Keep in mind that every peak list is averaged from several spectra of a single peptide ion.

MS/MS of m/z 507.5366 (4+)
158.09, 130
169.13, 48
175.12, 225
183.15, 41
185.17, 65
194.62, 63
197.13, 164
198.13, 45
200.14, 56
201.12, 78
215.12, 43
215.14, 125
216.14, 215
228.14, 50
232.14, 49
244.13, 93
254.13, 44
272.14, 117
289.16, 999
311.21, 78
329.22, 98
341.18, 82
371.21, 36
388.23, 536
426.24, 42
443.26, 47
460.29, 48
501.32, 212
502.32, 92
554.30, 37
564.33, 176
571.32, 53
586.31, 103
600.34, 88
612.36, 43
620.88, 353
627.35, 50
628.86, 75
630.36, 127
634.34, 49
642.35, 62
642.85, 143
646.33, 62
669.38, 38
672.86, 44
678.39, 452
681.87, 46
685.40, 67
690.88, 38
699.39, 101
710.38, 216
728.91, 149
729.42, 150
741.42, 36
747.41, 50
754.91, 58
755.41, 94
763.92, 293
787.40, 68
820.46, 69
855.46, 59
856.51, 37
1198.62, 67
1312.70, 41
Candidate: SKINQTDIDRLIELVGGR, 0.99
PTMs: none
Monoisotopic mass: 2026.1171 Da
Intensity explained: 76%
Backbone bonds with an ion: 15 of 17
Protein match: PTS system trehalose-specific EIIBC component (treB, P36672)
Position in protein: 3-20
Taxon: Escherichia coli
Order not fixed by the main ion series: S1-K2, D9-R10
Peak annotations:
158.09 → y1-NH3
175.12 → y1
194.62 → y4^2
198.13 → b2-H2O
200.14 → IN-CO internal
215.12 → y2-NH3
216.14 → b2
228.14 → IN internal
232.14 → y2
272.14 → y3-NH3
289.16 → y3
311.21 → b3-H2O
329.22 → b3
371.21 → y4-NH3
388.23 → y4
426.24 → b4-NH3
443.26 → b4
501.32 → y5
502.32 → y5+i
554.30 → b5-NH3
564.33 → y10^2
571.32 → b5
586.31 → b10^2
612.36 → y6-H2O
620.88 → y11^2
630.36 → y6
634.34 → b11-NH3^2
642.85 → b11^2
669.38 → y12-H2O^2
678.39 → y12^2
690.88 → b12-NH3^2
699.39 → b12^2
728.91 → y13^2
729.42 → y13^2+i
754.91 → b13-H2O^2
755.41 → b13-NH3^2
763.92 → b13^2
787.40 → b7
820.46 → b14^2

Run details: organism=Escherichia coli. Fragmentation | HCD.